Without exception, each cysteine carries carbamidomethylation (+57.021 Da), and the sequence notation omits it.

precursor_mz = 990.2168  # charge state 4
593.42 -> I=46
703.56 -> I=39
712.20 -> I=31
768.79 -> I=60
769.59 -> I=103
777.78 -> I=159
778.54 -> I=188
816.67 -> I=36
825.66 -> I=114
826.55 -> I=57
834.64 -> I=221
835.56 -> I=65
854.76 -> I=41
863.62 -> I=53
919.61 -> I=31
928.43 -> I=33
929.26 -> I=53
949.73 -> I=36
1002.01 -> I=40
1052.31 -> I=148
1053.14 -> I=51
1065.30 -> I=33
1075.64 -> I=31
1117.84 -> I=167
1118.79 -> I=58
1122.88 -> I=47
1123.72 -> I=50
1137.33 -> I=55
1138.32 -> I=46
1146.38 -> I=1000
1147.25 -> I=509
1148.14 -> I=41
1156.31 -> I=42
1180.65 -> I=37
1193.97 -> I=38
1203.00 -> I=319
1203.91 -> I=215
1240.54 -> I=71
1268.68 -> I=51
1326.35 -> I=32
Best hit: HLIQTPSGCGEQNMIGMTPTVIAVHYLDSTDQ[Deamidated]WEK
Conf.: 60%
Lower-ranked matches: HLIQTPSGCGEQN[Deamidated]MIGMTPTVIAVHYLDSTDQWEK [5%]
Observed mass: 3956.838 Da
Fragment annotation, assuming the first: 1146.38: y20 2+ | 1203.00: y21 2+ | 834.64: b8 | 777.78: b7 or b14 2+ | 835.56: b8 iso1 | 593.42: b5 | 1180.65: b11 | 816.67: b8-H2O

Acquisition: Cleaved with trypsin. Fragmentation was carried out by CID, with LTQ Orbitrap Velos as the instrument. Fragment masses are of low resolution, good to about 0.5 m/z.